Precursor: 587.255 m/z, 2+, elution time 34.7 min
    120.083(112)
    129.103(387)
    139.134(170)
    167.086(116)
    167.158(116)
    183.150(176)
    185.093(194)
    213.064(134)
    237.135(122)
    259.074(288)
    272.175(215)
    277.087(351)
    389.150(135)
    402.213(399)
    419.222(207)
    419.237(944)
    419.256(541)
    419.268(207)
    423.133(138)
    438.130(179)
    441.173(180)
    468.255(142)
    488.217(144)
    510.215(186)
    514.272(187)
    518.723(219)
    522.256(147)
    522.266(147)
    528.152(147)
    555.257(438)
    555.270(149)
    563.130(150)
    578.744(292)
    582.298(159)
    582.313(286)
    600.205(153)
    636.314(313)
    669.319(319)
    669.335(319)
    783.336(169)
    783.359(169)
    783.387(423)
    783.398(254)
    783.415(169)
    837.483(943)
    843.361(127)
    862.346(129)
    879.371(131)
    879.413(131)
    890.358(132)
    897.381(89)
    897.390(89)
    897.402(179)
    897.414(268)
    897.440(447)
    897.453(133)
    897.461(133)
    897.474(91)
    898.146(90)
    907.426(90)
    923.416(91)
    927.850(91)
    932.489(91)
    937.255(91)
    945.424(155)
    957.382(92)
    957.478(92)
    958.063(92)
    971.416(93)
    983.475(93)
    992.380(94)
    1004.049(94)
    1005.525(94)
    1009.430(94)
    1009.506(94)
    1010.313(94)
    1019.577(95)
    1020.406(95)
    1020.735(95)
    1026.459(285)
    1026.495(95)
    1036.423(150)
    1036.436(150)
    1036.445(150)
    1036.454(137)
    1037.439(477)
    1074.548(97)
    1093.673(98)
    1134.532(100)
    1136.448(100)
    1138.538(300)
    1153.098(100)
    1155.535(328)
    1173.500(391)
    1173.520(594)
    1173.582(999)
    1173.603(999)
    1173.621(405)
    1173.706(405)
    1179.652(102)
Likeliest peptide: M(ox)ENNSYPRF
Estimated probability: 99%
Modified residues: oxidation on M1 | Calculated mass: 1172.4921 Da | Matched intensity: 21% | Cleavages seen: 6 of 8 | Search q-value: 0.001 | Source protein: Regulator of G-protein signaling 2 (RGS2, P41220) | Protein positions: 181-189 | Protein's organism: Homo sapiens | Precursor neutral mass: 1172.495 Da
What each peak is: 419.237 y3, 582.298 y4, 669.335 y5, 783.387 y6, 897.414 y7, 1026.459 y8, 277.087 b2, 402.213 y3-NH3, 879.413 y7-H2O, 1009.430 y8-NH3, 259.074 b2-H2O, 441.173 b4-CH4SO, 578.744 precursor-NH3 2+, 1173.500 precursor, 120.083 immonium F

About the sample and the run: The sample under study is from Homo sapiens. The sample: strain: LCL 721.220; material: B-lymphoblast cell line; genotype: HLA-B*44:05 with tapasin; extract: MHC class I immunoaffinity purified peptides, acid eluted; fraction: 4. The experiment did not involve protease digestion of the sample. Instrument used: TripleTOF 5600.